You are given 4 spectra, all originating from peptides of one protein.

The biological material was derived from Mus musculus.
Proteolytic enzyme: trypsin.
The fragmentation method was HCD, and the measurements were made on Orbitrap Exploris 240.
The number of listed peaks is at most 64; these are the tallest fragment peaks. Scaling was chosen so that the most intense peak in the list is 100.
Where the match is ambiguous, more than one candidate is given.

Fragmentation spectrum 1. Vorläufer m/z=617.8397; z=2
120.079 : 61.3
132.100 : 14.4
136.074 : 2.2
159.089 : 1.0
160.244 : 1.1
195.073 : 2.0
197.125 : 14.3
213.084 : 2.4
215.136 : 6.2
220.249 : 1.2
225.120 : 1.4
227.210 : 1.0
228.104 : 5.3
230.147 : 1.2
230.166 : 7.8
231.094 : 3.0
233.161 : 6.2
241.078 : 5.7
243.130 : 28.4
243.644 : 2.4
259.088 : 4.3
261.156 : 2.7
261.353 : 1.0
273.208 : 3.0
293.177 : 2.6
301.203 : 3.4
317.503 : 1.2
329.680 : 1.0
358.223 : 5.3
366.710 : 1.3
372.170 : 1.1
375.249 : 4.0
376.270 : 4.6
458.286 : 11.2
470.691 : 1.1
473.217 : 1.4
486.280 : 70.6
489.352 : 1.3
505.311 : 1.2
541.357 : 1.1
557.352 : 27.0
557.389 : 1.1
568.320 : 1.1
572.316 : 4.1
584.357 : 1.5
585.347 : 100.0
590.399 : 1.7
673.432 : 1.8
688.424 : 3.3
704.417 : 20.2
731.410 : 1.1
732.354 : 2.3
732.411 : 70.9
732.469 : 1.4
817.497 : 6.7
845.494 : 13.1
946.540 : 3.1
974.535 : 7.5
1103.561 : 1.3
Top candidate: [+229.1629]-AGQVFLEEL, probability 99%
Peak annotations:
  120.079 F immonium
  132.100 y1+
  230.166 intact tag
  231.094 int EE-CO
  233.161 int FL-CO
  241.078 int EE-H2O
  243.130 y2-H2O+
  259.088 int EE
  261.156 int FL
  273.208 a1+
  301.203 b1+
  358.223 b2+
  372.170 y3-H2O+
  458.286 a3+
  486.280 b3+
  557.352 a4+
  568.320 b4-NH3+
  585.347 b4+
  704.417 a5+
  732.411 b5+
  817.497 a6+
  845.494 b6+
  946.540 a7+
  974.535 b7+

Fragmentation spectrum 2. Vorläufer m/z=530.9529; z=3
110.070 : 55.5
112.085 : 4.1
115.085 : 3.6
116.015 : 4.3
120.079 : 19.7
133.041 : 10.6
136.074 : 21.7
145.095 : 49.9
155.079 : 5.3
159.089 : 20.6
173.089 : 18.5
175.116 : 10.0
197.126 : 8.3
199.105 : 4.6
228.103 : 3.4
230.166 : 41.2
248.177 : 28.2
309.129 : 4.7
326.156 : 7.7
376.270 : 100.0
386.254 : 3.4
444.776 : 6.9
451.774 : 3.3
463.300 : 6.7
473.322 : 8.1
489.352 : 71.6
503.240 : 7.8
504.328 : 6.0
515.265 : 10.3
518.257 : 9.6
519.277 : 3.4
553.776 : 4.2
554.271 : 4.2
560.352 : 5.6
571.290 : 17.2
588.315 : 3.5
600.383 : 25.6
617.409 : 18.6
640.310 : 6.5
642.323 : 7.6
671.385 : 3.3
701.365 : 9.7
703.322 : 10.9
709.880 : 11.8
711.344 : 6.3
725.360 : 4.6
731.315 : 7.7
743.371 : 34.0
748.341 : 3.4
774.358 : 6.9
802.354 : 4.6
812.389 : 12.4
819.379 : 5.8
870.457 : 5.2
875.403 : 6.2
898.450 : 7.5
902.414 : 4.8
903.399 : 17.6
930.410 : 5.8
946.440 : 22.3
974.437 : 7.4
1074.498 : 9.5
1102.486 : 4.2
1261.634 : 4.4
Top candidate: TAWRLDC[+57.0215]AQLK[+229.1629], probability 99%
Peak annotations:
  112.085 R-NH3 immonium
  133.041 C(cam) immonium
  145.095 a2+
  155.079 b2-H2O+
  159.089 W immonium
  173.089 b2+
  230.166 intact tag
  376.270 y1+
  489.352 y2+
  515.265 b4+
  571.290 int WRLD
  600.383 y3-NH3+
  617.409 y3+
  701.365 y9-NH3++
  709.880 y9++
  725.360 b6-H2O+
  743.371 b6+
  875.403 a7+
  903.399 b7+
  946.440 a8+
  974.437 b8+
  1074.498 a9+
  1102.486 b9+

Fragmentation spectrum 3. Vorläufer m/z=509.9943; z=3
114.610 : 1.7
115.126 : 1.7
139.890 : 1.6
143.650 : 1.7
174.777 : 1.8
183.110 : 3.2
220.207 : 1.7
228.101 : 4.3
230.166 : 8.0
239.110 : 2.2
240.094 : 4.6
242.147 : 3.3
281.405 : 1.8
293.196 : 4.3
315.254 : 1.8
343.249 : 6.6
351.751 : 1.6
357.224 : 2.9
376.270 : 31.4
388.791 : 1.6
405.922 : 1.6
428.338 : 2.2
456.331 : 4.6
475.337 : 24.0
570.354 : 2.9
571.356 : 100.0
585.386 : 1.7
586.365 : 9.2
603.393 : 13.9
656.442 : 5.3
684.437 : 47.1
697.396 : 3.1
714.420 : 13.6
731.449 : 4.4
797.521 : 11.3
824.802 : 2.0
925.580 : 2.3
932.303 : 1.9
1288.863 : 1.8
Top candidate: [+229.1629]-LLDILQQVK[+229.1629], probability 99%
Peak annotations:
  230.166 intact tag
  242.147 int LQ
  315.254 a1+
  343.249 b1+
  376.270 y1+
  428.338 a2+
  456.331 b2+
  475.337 y2+
  571.356 b3+
  585.386 y3-H2O+
  586.365 y3-NH3+
  603.393 y3+
  656.442 a4+
  684.437 b4+
  714.420 y4-NH3+
  731.449 y4+
  797.521 b5+
  925.580 b6+

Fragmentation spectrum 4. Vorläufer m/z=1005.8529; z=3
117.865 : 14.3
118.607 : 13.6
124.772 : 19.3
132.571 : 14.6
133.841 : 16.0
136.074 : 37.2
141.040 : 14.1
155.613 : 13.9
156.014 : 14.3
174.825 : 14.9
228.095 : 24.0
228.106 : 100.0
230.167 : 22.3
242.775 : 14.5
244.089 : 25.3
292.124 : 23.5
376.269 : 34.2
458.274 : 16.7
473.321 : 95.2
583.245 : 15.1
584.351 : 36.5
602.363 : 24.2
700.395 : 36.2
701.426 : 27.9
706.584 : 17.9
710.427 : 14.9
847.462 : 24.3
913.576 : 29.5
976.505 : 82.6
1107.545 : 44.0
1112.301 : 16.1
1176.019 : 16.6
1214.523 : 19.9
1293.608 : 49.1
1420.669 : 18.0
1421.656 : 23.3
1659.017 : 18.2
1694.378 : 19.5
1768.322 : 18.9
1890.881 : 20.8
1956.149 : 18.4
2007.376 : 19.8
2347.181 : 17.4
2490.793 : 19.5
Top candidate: [+229.1629]-LDQ[+0.9840]LFEMADQYQYQVVLVEPK[+229.1629], probability 95%
Peak annotations:
  136.074 Y immonium
  230.167 intact tag
  244.089 int DQ
  292.124 int QY
  376.269 y1+
  458.274 b2+
  473.321 y2+
  583.245 int QYQY
  584.351 y3-H2O+
  602.363 y3+
  700.395 b4+
  701.426 y4+
  847.462 b5+
  913.576 y6+
  976.505 b6+
  1107.545 b7+
  1293.608 b9+
  1421.656 b10+

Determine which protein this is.
2',3'-cyclic-nucleotide 3'-phosphodiesterase (Cnp, P16330).

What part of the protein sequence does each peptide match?
LDQLFEMADQYQYQVVLVEPK (130-150), TAWRLDCAQLK (151-161), AGQVFLEEL (204-212), LLDILQQVK (347-355).

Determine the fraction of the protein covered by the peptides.
50 of 420 residues covered (12%).